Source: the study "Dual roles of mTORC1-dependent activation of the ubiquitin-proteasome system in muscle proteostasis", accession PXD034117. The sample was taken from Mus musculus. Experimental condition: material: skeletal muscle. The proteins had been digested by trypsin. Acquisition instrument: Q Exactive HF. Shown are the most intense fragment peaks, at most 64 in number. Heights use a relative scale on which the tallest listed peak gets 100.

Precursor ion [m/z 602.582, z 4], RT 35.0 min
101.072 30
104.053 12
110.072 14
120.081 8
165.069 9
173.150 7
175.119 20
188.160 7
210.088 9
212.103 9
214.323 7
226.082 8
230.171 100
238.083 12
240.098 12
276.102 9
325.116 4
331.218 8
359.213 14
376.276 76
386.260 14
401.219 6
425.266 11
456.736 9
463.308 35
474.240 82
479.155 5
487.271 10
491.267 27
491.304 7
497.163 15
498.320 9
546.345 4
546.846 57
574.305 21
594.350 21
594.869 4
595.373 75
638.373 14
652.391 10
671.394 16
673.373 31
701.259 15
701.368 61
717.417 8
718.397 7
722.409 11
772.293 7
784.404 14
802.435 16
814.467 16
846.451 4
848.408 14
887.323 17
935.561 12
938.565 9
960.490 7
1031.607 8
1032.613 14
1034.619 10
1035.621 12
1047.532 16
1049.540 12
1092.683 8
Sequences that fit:
#1 [TMT6plex]-EDQVM[Oxidation]QQNPPK[TMT6plex]FDK[TMT6plex] 0.99
Molecular formula: C97[13C]12H174N23[15N]3O32S | Share of listed intensity explained: 60% | Precursor neutral mass: 2406.299 Da | Stretches of unproven order: Q3-V4
Identified fragments: 101.072 (imm. Q); 104.053 (imm. M); 120.081 (imm. F); 212.103 (int NP); 230.171 (tag ion); 276.102 (int M[Oxidation]Q); 331.218 (a1); 359.213 (b1); 376.276 (y1); 474.240 (b2); 491.304 (y2); 498.320 (y4^2+); 546.846 (y5^2+); 574.305 (a3); 595.373 (y6^2+); 638.373 (y3); 652.391 (y7^2+); 673.373 (a4); 701.368 (b4); 717.417 (int PK[TMT6plex]FD); 784.404 (b5-CH4SO); 814.467 (int PPK[TMT6plex]FD); 848.408 (b5); 1092.683 (y5)
Probably co-isolated: [TMT6plex]-EQLAMVER/2 at m/z 602.83, with 175.119 (y1); 487.271 (b2); 671.394 (b4); 718.397 (y6); 802.435 (b5); 846.451 (y7)